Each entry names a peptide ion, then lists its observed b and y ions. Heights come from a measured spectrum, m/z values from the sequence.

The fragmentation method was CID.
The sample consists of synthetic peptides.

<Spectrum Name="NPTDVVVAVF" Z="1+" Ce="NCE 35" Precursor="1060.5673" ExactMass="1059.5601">
<peaks>
<pt mz="527.246" I="3" label="b5"/>
<pt mz="626.314" I="7" label="b6"/>
<pt mz="725.383" I="12" label="b7"/>
<pt mz="796.420" I="39" label="b8"/>
<pt mz="895.488" I="100" label="b9"/>
</peaks>
</Spectrum>

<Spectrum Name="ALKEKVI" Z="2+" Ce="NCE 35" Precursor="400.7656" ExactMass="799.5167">
<peaks>
<pt mz="132.102" I="31" label="y1"/>
<pt mz="185.128" I="30" label="b2"/>
<pt mz="231.170" I="18" label="y2"/>
<pt mz="285.684" I="5" label="b5^2"/>
<pt mz="308.705" I="79" label="y5^2"/>
<pt mz="313.223" I="7" label="b3"/>
<pt mz="335.218" I="82" label="b6^2"/>
<pt mz="359.265" I="9" label="y3"/>
<pt mz="365.247" I="35" label="y6^2"/>
<pt mz="442.266" I="12" label="b4"/>
<pt mz="488.308" I="34" label="y4"/>
<pt mz="570.361" I="32" label="b5"/>
<pt mz="616.403" I="100" label="y5"/>
<pt mz="669.429" I="99" label="b6"/>
<pt mz="729.487" I="2" label="y6"/>
</peaks>
</Spectrum>

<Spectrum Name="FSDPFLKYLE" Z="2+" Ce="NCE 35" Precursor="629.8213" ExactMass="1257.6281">
<peaks>
<pt mz="235.108" I="12" label="b2"/>
<pt mz="261.145" I="14" label="y2"/>
<pt mz="333.197" I="4" label="y5^2"/>
<pt mz="350.135" I="32" label="b3"/>
<pt mz="406.731" I="4" label="y6^2"/>
<pt mz="424.208" I="9" label="y3"/>
<pt mz="447.187" I="5" label="b4"/>
<pt mz="455.258" I="27" label="y7^2"/>
<pt mz="499.753" I="7" label="b8^2"/>
<pt mz="512.771" I="41" label="y8^2"/>
<pt mz="552.303" I="36" label="y4"/>
<pt mz="556.287" I="29" label="y9^2"/>
<pt mz="594.256" I="9" label="b5"/>
<pt mz="665.387" I="12" label="y5"/>
<pt mz="707.340" I="29" label="b6"/>
<pt mz="812.455" I="11" label="y6"/>
<pt mz="835.435" I="16" label="b7"/>
<pt mz="909.508" I="100" label="y7"/>
<pt mz="998.498" I="20" label="b8"/>
<pt mz="1024.535" I="27" label="y8"/>
<pt mz="1111.582" I="73" label="b9"/>
</peaks>
</Spectrum>

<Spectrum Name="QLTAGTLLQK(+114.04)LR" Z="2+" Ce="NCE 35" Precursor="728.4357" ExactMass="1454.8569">
<peaks>
<pt mz="242.150" I="7" label="b2"/>
<pt mz="288.203" I="20" label="y2"/>
<pt mz="343.198" I="6" label="b3"/>
<pt mz="414.235" I="4" label="b4"/>
<pt mz="442.787" I="2" label="y6^2"/>
<pt mz="471.256" I="4" label="b5"/>
<pt mz="493.311" I="3" label="y7^2"/>
<pt mz="521.822" I="14" label="y8^2"/>
<pt mz="530.341" I="59" label="y3"/>
<pt mz="557.341" I="18" label="y9^2"/>
<pt mz="572.304" I="5" label="b6"/>
<pt mz="584.838" I="4" label="b10^2"/>
<pt mz="607.864" I="51" label="y10^2"/>
<pt mz="641.380" I="12" label="b11^2"/>
<pt mz="658.399" I="100" label="y4"/>
<pt mz="664.406" I="13" label="y11^2"/>
<pt mz="685.388" I="17" label="b7"/>
<pt mz="771.484" I="92" label="y5"/>
<pt mz="798.472" I="9" label="b8"/>
<pt mz="884.568" I="55" label="y6"/>
<pt mz="926.531" I="9" label="b9"/>
<pt mz="985.615" I="24" label="y7"/>
<pt mz="1042.637" I="52" label="y8"/>
<pt mz="1113.674" I="24" label="y9"/>
<pt mz="1168.668" I="8" label="b10"/>
<pt mz="1214.722" I="35" label="y10"/>
<pt mz="1281.753" I="15" label="b11"/>
<pt mz="1327.806" I="2" label="y11"/>
</peaks>
</Spectrum>

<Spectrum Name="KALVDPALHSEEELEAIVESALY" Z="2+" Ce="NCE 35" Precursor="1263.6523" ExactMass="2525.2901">
<peaks>
<pt mz="527.319" I="13" label="b5"/>
<pt mz="681.345" I="3" label="y6"/>
<pt mz="794.429" I="1" label="y7"/>
<pt mz="808.493" I="4" label="b8"/>
<pt mz="831.423" I="2" label="b15^2"/>
<pt mz="865.467" I="1" label="y8"/>
<pt mz="866.941" I="14" label="b16^2"/>
<pt mz="916.452" I="3" label="y16^2"/>
<pt mz="923.483" I="12" label="b17^2"/>
<pt mz="945.552" I="6" label="b9"/>
<pt mz="951.970" I="1" label="y17^2"/>
<pt mz="973.017" I="18" label="b18^2"/>
<pt mz="994.509" I="2" label="y9"/>
<pt mz="1000.497" I="2" label="y18^2"/>
<pt mz="1032.584" I="3" label="b10"/>
<pt mz="1037.539" I="21" label="b19^2"/>
<pt mz="1058.010" I="1" label="y19^2"/>
<pt mz="1081.055" I="12" label="b20^2"/>
<pt mz="1107.593" I="42" label="y10"/>
<pt mz="1116.573" I="53" label="b21^2"/>
<pt mz="1161.626" I="2" label="b11"/>
<pt mz="1164.086" I="12" label="y21^2"/>
<pt mz="1173.115" I="100" label="b22^2"/>
<pt mz="1290.669" I="3" label="b12"/>
<pt mz="1419.711" I="5" label="b13"/>
<pt mz="1532.796" I="5" label="b14"/>
<pt mz="1661.838" I="6" label="b15"/>
<pt mz="1718.812" I="3" label="y15"/>
<pt mz="1732.875" I="5" label="b16"/>
<pt mz="1845.959" I="11" label="b17"/>
<pt mz="1945.028" I="3" label="b18"/>
<pt mz="1999.986" I="8" label="y18"/>
</peaks>
</Spectrum>

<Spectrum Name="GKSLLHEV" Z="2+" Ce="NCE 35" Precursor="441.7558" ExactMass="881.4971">
<peaks>
<pt mz="186.124" I="1" label="b2"/>
<pt mz="247.129" I="4" label="y2"/>
<pt mz="273.156" I="5" label="b3"/>
<pt mz="305.682" I="2" label="y5^2"/>
<pt mz="318.695" I="24" label="b6^2"/>
<pt mz="383.216" I="100" label="b7^2"/>
<pt mz="384.188" I="17" label="y3"/>
<pt mz="386.240" I="11" label="b4"/>
<pt mz="497.272" I="13" label="y4"/>
<pt mz="499.324" I="14" label="b5"/>
<pt mz="610.356" I="19" label="y5"/>
<pt mz="636.383" I="35" label="b6"/>
<pt mz="765.425" I="4" label="b7"/>
</peaks>
</Spectrum>

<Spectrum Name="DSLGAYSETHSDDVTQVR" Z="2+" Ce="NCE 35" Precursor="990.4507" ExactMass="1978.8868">
<peaks>
<pt mz="373.172" I="4" label="b4"/>
<pt mz="402.246" I="6" label="y3"/>
<pt mz="444.209" I="6" label="b5"/>
<pt mz="503.294" I="19" label="y4"/>
<pt mz="528.757" I="2" label="y9^2"/>
<pt mz="531.230" I="2" label="b10^2"/>
<pt mz="574.746" I="6" label="b11^2"/>
<pt mz="579.281" I="4" label="y10^2"/>
<pt mz="602.362" I="52" label="y5"/>
<pt mz="607.272" I="9" label="b6"/>
<pt mz="632.260" I="7" label="b12^2"/>
<pt mz="643.802" I="9" label="y11^2"/>
<pt mz="687.318" I="9" label="y12^2"/>
<pt mz="694.304" I="7" label="b7"/>
<pt mz="717.389" I="59" label="y6"/>
<pt mz="739.307" I="4" label="b14^2"/>
<pt mz="768.850" I="31" label="y13^2"/>
<pt mz="804.368" I="19" label="y14^2"/>
<pt mz="823.347" I="11" label="b8"/>
<pt mz="832.416" I="63" label="y7"/>
<pt mz="853.861" I="6" label="b16^2"/>
<pt mz="889.421" I="52" label="y16^2"/>
<pt mz="903.395" I="11" label="b17^2"/>
<pt mz="919.448" I="94" label="y8"/>
<pt mz="924.395" I="15" label="b9"/>
<pt mz="932.937" I="100" label="y17^2"/>
<pt mz="1056.507" I="74" label="y9"/>
<pt mz="1061.453" I="28" label="b10"/>
<pt mz="1148.485" I="15" label="b11"/>
<pt mz="1157.555" I="70" label="y10"/>
<pt mz="1263.512" I="28" label="b12"/>
<pt mz="1286.597" I="20" label="y11"/>
<pt mz="1373.629" I="69" label="y12"/>
<pt mz="1378.539" I="43" label="b13"/>
<pt mz="1477.608" I="24" label="b14"/>
<pt mz="1536.693" I="22" label="y13"/>
<pt mz="1578.655" I="4" label="b15"/>
<pt mz="1664.751" I="4" label="y15"/>
<pt mz="1706.714" I="4" label="b16"/>
<pt mz="1805.782" I="17" label="b17"/>
</peaks>
</Spectrum>

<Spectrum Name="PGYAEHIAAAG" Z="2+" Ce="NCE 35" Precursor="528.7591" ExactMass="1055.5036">
<peaks>
<pt mz="218.114" I="2" label="y3"/>
<pt mz="289.151" I="3" label="y4"/>
<pt mz="318.145" I="3" label="b3"/>
<pt mz="328.145" I="2" label="b6^2"/>
<pt mz="384.687" I="9" label="b7^2"/>
<pt mz="389.182" I="8" label="b4"/>
<pt mz="402.235" I="2" label="y5"/>
<pt mz="420.206" I="33" label="b8^2"/>
<pt mz="451.722" I="2" label="y9^2"/>
<pt mz="455.725" I="100" label="b9^2"/>
<pt mz="480.233" I="1" label="y10^2"/>
<pt mz="491.243" I="68" label="b10^2"/>
<pt mz="518.225" I="3" label="b5"/>
<pt mz="539.294" I="3" label="y6"/>
<pt mz="655.283" I="9" label="b6"/>
<pt mz="668.336" I="5" label="y7"/>
<pt mz="739.373" I="3" label="y8"/>
<pt mz="768.367" I="16" label="b7"/>
<pt mz="839.405" I="14" label="b8"/>
<pt mz="902.437" I="3" label="y9"/>
<pt mz="910.442" I="11" label="b9"/>
<pt mz="959.458" I="3" label="y10"/>
</peaks>
</Spectrum>